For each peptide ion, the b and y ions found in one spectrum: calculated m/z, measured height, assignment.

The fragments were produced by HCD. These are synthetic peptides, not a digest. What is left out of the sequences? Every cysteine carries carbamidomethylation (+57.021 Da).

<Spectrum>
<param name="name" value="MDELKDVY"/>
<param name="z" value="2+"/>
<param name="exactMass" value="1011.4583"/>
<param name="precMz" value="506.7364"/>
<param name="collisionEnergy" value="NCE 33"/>
<mz>182.0812 247.0747 281.1496 376.1173 489.2014 524.2715 617.2963 637.3555 732.3232 766.3981 831.3917 881.4251</mz>
<y>100.0 46.0 4.0 25.0 7.0 37.0 4.0 18.0 35.0 14.0 13.0 28.0</y>
<ann>"y1" "b2" "y2" "b3" "b4" "y4" "b5" "y5" "b6" "y6" "b7" "y7"</ann>
</Spectrum>

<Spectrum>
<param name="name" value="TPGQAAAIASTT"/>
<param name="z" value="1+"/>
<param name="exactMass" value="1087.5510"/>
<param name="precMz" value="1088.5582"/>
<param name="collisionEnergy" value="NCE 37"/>
<mz>120.0655 199.1077 221.1132 256.1292 308.1452 384.1878 455.2249 526.2620 597.2991 710.3832 781.4203</mz>
<y>1.1 34.1 5.5 23.1 2.2 100.0 48.3 49.4 68.1 9.9 3.3</y>
<ann>"y1" "b2" "y2" "b3" "y3" "b4" "b5" "b6" "b7" "b8" "b9"</ann>
</Spectrum>

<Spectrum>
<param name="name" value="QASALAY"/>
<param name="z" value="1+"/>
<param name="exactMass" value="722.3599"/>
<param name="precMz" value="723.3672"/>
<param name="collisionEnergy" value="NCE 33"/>
<mz>182.0812 200.1030 253.1183 287.1350 358.1721 366.2024 471.2562 542.2933</mz>
<y>14.3 95.9 36.7 57.1 100.0 4.1 51.0 30.6</y>
<ann>"y1" "b2" "y2" "b3" "b4" "y3" "b5" "b6"</ann>
</Spectrum>

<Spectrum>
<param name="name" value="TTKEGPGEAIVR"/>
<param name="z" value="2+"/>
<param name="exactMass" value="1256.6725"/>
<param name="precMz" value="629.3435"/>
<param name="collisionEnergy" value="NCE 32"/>
<mz>175.1190 203.1026 274.1874 331.1976 387.2714 458.3085 460.2402 517.2617 528.2958 578.8196 587.3511 644.3726 741.4254 798.4468 871.4156 927.4894 984.4996 1055.5844</mz>
<y>6.0 6.0 3.0 5.0 2.0 10.0 22.0 7.0 59.0 12.0 2.0 4.0 39.0 100.0 1.0 80.0 1.0 18.0</y>
<ann>"y1" "b2" "y2" "b3" "y3" "y4" "b4" "b5" "y10++" "y11++" "y5" "y6" "y7" "y8" "b9" "y9" "b10" "y10"</ann>
</Spectrum>

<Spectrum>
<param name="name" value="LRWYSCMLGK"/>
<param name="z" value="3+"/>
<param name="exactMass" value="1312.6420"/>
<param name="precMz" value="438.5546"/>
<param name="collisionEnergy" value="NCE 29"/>
<mz>147.1128 204.1343 270.1924 310.1712 317.2183 353.6872 448.2588 456.2718 600.7863 608.2895 619.3351 695.3215 706.3671 866.3978 997.4382</mz>
<y>44.0 100.0 30.0 6.0 81.0 7.0 67.0 23.0 19.0 63.0 56.0 44.0 40.0 20.0 7.0</y>
<ann>"y1" "y2" "b2" "b4++" "y3" "b5++" "y4" "b3" "y9++" "y5" "b4" "y6" "b5" "b6" "b7"</ann>
</Spectrum>

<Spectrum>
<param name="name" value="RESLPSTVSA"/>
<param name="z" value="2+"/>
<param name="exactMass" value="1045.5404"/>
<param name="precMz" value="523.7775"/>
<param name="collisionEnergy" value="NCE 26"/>
<mz>177.0870 276.1554 292.1635 377.2031 386.2034 435.7376 479.2536 486.2671 561.2878 670.3519 771.3995 870.4680 957.5000</mz>
<y>75.0 7.0 3.0 34.0 7.0 10.0 32.0 31.0 10.0 12.0 84.0 100.0 3.0</y>
<ann>"y2" "y3" "b5++" "y4" "b7++" "b8++" "b9++" "b4" "y6" "b6" "b7" "b8" "b9"</ann>
</Spectrum>

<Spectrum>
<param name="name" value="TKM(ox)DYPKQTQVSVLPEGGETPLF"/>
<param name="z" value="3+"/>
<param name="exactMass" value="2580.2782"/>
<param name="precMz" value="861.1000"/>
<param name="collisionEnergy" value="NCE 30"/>
<mz>166.0863 230.1499 279.1703 376.2231 377.1853 477.2708 492.2122 555.2684 619.2977 655.2756 668.8319 712.3480 761.8821 818.4242 931.4719 946.4517 988.4933 1053.0146 1059.5356 1103.5385 1336.6566 1522.7570 1635.8411</mz>
<y>16.0 8.0 18.0 100.0 1.0 13.0 6.0 3.0 4.0 20.0 8.0 7.0 18.0 29.0 7.0 13.0 5.0 6.0 5.0 8.0 4.0 3.0 12.0</y>
<ann>"y1" "b2" "y2" "y3" "b3" "y4" "b4" "b9++" "b10++" "b5" "b11++" "b12++" "b13++" "b14++" "b16++" "y9" "b18++" "b19++" "y10" "b20++" "b11" "b13" "b14"</ann>
</Spectrum>

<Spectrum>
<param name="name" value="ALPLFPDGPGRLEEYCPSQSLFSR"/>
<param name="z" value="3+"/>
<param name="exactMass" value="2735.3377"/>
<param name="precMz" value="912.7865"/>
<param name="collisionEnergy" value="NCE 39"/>
<mz>175.1190 185.1284 262.1510 282.1812 369.2007 395.2653 409.2194 461.2431 522.3035 542.3337 609.3355 737.3940 824.4261 886.4252 914.9360 921.4789 963.4623 991.9731 1049.4866 1081.5095 1098.0129 1171.5471 1228.0892 1244.5729 1276.6156 1373.6155 1502.6581 1615.7421</mz>
<y>27.0 12.0 10.0 28.0 1.0 5.0 10.0 2.0 7.0 2.0 12.0 6.0 8.0 3.0 2.0 40.0 5.0 100.0 4.0 11.0 25.0 8.0 2.0 12.0 4.0 7.0 5.0 5.0</y>
<ann>"y1" "b2" "y2" "b3" "y6++" "b4" "y3" "y8++" "y4" "b5" "y5" "y6" "y7" "y14++" "y15++" "y8" "y16++" "y17++" "y18++" "y9" "y19++" "y20++" "y21++" "y10" "y22++" "y11" "y12" "y13"</ann>
</Spectrum>

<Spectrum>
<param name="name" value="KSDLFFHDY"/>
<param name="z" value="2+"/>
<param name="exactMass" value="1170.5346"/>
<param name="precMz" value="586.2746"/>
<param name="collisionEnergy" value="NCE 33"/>
<mz>182.0812 216.1343 297.1081 331.1612 434.1670 438.2242 444.2453 495.7376 581.2354 591.3137 728.3038 738.3821 841.3879 875.4410 956.4149 990.4680 1043.4469</mz>
<y>13.0 9.0 24.0 14.0 100.0 15.0 7.0 48.0 34.0 13.0 18.0 37.0 15.0 13.0 16.0 2.0 38.0</y>
<ann>"y1" "b2" "y2" "b3" "y3" "b7++" "b4" "b8++" "y4" "b5" "y5" "b6" "y6" "b7" "y7" "b8" "y8"</ann>
</Spectrum>

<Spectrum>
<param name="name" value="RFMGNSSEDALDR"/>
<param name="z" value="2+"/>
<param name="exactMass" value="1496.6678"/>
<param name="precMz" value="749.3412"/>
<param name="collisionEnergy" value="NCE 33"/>
<mz>175.1190 290.1459 304.1768 403.2299 435.2173 455.1978 474.2671 492.2387 512.7113 548.2299 589.2940 606.2817 693.3137 718.3366 780.3458 805.3687 892.4007 909.3883 1024.4153 1063.4651 1095.4524 1194.5055 1208.5365 1323.5634 1341.5740</mz>
<y>100.0 4.0 3.0 3.0 4.0 1.0 94.0 3.0 7.0 2.0 13.0 7.0 5.0 3.0 4.0 4.0 7.0 11.0 80.0 6.0 17.0 10.0 8.0 45.0 17.0</y>
<ann>"y1" "y2" "b2" "y3" "b3" "b8++" "y4" "b4" "b9++" "b10++" "y5" "b5" "b6" "y6" "b7" "y7" "y8" "b8" "b9" "y10" "b10" "y11" "b11" "b12" "y12"</ann>
</Spectrum>

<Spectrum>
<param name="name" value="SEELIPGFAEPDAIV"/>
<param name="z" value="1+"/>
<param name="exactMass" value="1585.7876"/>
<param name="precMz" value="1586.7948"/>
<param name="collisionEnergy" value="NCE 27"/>
<mz>346.1245 459.2086 514.2871 572.2926 643.3297 873.4352 944.4724 1015.5095 1073.5150 1128.5935 1469.7158</mz>
<y>8.0 17.0 15.0 9.0 4.0 4.0 4.0 100.0 9.0 4.0 4.0</y>
<ann>"b3" "b4" "y5" "b5" "y6" "b8" "b9" "y10" "b10" "y11" "b14"</ann>
</Spectrum>

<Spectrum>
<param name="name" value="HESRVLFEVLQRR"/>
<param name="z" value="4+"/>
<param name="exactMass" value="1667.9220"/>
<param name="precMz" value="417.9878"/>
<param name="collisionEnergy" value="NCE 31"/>
<mz>175.1190 230.1430 255.6246 267.1088 286.6850 305.1588 336.2192 354.1408 361.7008 400.7405 435.2350 439.2701 459.2786 468.2808 474.2747 499.7563 510.2419 511.2950 530.8167 549.2905 572.3627 580.3510 609.3104 722.3944 998.5054</mz>
<y>57.9 2.6 29.0 5.3 5.3 13.2 47.4 5.3 18.4 29.0 15.8 36.8 10.5 21.1 100.0 29.0 5.3 44.7 34.2 13.2 13.2 23.7 7.9 5.3 5.3</y>
<ann>"y1" "y3++" "b4++" "b2" "y4++" "b5++" "y5++" "b3" "b6++" "y6++" "b7++" "y10+++" "y3" "y11+++" "y7++" "b8++" "b4" "y12+++" "y8++" "b9++" "y4" "y9++" "b5" "b6" "b8"</ann>
</Spectrum>

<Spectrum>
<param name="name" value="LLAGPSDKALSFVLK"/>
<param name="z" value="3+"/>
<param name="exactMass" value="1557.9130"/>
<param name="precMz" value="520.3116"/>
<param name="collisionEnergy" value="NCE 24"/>
<mz>147.1128 227.1754 260.1969 298.2125 593.3657 602.8505 631.3611 666.8797 723.4218</mz>
<y>1.0 19.0 1.0 1.0 1.0 5.0 13.0 100.0 14.0</y>
<ann>"y1" "b2" "y2" "b3" "y5" "y11++" "y12++" "y13++" "y14++"</ann>
</Spectrum>

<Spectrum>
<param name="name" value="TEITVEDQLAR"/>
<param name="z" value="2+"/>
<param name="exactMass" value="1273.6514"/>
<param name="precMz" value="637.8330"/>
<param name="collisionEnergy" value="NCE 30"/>
<mz>175.1190 231.0975 246.1561 344.1816 445.2293 487.2987 522.7878 602.3256 731.3682 830.4366 931.4843 1044.5684</mz>
<y>24.0 100.0 7.0 13.0 9.0 16.0 4.0 18.0 64.0 49.0 100.0 46.0</y>
<ann>"y1" "b2" "y2" "b3" "b4" "y4" "y9++" "y5" "y6" "y7" "y8" "y9"</ann>
</Spectrum>